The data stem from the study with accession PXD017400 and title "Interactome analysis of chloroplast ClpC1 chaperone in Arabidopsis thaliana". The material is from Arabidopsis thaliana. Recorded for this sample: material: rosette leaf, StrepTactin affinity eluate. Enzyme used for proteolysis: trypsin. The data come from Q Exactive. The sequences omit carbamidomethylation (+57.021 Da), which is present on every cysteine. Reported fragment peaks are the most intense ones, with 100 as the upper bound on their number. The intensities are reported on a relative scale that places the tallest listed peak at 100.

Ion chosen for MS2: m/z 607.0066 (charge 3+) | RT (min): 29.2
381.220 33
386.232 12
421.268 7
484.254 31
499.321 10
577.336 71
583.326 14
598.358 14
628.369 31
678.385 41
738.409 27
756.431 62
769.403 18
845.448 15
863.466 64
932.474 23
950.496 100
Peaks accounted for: y_5 at 577.34; y_6 +T at 678.39; y_8 +GQ at 863.47; y_9 +S at 950.50; y_16+++ at 583.33; b_5 at 499.32; b_6 +E at 628.37; b_7 +Q at 756.43; y_8-H2O at 845.45
Ranked matches:
  ASKVLEQLSGQTPVFSK: 0.99
PTMs: none; Error: +5.1 ppm; Intensity explained: 71%; Backbone bonds with an ion: 8 of 16; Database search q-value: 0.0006; Measured neutral mass: 1817.998 Da; Order taken from the database: S2-L5, G10-Q11, P13-K17